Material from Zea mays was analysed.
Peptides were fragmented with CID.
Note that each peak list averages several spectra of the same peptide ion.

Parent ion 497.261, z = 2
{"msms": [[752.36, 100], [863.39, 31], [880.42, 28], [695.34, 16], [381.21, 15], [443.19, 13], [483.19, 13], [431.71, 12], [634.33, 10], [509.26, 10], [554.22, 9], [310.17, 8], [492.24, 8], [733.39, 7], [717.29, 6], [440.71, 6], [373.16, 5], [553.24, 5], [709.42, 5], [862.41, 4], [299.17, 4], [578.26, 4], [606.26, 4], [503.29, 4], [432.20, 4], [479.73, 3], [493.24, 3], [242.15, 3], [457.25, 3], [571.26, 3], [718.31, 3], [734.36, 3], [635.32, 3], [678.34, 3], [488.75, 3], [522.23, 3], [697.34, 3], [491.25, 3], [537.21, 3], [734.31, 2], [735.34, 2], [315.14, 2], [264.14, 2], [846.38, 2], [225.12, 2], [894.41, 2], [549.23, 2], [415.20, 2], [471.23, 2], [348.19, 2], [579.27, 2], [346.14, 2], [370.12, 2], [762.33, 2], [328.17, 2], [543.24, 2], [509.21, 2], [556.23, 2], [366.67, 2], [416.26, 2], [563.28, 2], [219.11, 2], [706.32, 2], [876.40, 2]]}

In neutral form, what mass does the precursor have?
992.507 Da, which is the difference m/z − 1.00728 multiplied by 2.

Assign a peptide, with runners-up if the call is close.
LQGWQAYK
Certainty: 99%

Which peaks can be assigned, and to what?
752.36 y6
863.39 y7-NH3
880.42 y7
695.34 y5
381.21 y3
443.19 int GWQA
509.26 y4
310.17 y2
492.24 y4-NH3
432.20 y7-NH3(2+)
493.24 y4-NH3 iso1
242.15 b2
488.75 p-NH3(2+)
491.25 y4-H2O
735.34 y6-NH3
315.14 int WQ
225.12 b2-NH3

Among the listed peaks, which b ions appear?
b2.

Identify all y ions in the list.
y2, y3, y4, y5, y6 and y7.

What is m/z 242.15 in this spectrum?
m/z 242.15 is identified as b2, representing the first 2 residues (LQ), charge 1+.